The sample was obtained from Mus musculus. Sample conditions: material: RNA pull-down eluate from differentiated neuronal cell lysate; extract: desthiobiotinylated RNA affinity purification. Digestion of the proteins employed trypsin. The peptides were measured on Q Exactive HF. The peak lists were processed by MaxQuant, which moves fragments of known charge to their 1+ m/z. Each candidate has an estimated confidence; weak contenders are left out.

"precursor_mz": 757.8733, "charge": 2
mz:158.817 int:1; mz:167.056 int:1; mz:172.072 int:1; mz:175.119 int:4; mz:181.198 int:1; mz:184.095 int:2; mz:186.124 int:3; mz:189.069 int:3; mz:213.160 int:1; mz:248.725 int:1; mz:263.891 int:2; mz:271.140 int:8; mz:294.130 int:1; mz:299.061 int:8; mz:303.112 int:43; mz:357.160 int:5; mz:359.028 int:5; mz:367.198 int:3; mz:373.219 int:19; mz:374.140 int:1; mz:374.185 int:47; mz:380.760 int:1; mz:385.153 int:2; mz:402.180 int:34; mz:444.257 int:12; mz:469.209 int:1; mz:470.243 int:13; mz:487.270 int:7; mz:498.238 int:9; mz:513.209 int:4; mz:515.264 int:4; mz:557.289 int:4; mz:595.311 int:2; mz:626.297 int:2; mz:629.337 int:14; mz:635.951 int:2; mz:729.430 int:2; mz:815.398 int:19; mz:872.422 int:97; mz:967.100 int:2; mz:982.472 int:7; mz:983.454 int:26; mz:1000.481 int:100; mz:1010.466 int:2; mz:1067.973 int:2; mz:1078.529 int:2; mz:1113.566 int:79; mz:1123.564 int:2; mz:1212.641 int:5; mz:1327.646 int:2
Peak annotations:
175.119 y1 +R
373.219 y3 +PT
444.257 y4 +A
629.337 y6 +GQ
815.398 y8 +GE
872.422 y9 +G
1000.481 y10 +Q
1113.566 y11 +I
557.289 y11 2+
1212.641 y12 +V
189.069 b2 +MG
303.112 b3 +N
402.180 b4 +V
515.264 b5 +I
982.472 y10-H2O
983.454 y10-NH3
385.153 b4-NH3
498.238 b5-NH3
626.297 b6-NH3
374.185 a4
487.270 a5
172.072 GN internal
213.160 VI internal
271.140 GNV internal
Match: MGNVIQGGEGQAPTR
Posterior probability: 99%
Modifications: none; Chemical formula: C61H103N21O22S; Calculated mass: 1513.7307 Da; Bond coverage: 10 of 14; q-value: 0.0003; Cleavage: one end was not made by the enzyme